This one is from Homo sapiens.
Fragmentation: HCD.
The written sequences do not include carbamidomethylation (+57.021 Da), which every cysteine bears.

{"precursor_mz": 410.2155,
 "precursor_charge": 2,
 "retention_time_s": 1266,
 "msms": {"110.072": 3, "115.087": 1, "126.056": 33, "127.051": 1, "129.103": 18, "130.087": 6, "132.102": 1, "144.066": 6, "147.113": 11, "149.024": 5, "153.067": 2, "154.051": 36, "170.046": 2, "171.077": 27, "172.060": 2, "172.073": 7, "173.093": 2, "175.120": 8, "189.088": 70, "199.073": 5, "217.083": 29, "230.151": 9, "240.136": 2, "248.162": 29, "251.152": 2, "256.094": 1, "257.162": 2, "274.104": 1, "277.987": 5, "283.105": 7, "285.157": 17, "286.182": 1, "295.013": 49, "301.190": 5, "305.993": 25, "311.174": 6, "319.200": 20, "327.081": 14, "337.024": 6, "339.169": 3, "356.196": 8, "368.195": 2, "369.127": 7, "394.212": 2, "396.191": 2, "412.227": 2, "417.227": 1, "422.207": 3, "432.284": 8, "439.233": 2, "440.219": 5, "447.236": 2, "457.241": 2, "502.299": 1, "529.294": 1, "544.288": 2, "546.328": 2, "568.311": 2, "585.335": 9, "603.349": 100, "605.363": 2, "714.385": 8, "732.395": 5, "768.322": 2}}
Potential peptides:
  SEGNLATK - 0.99
Mods: none; Monoisotopic mass: 818.4134 Da; Error: +3.7 ppm; Cleavages seen: 7 of 7; Protein: Raftlin-2 (RFTN2, Q52LD8); Position in protein: 385-392; Neutral mass: 818.416 Da; Residues the ladder does not order: none
Interpreted peaks:
m/z 129.103: y1-18
m/z 130.087: y1-17
m/z 147.113: y1
m/z 172.073: int. GN
m/z 173.093: int. AT
m/z 189.088: a2
m/z 199.073: b2-18
m/z 217.083: b2
m/z 230.151: y2-18
m/z 248.162: y2
m/z 256.094: b3-18
m/z 274.104: b3
m/z 285.157: int. GNL
m/z 301.190: y3-18
m/z 319.200: y3
m/z 356.196: int. GNLA
m/z 432.284: y4
m/z 546.328: y5
m/z 585.335: y6-18
m/z 603.349: y6
m/z 714.385: y7-18
m/z 732.395: y7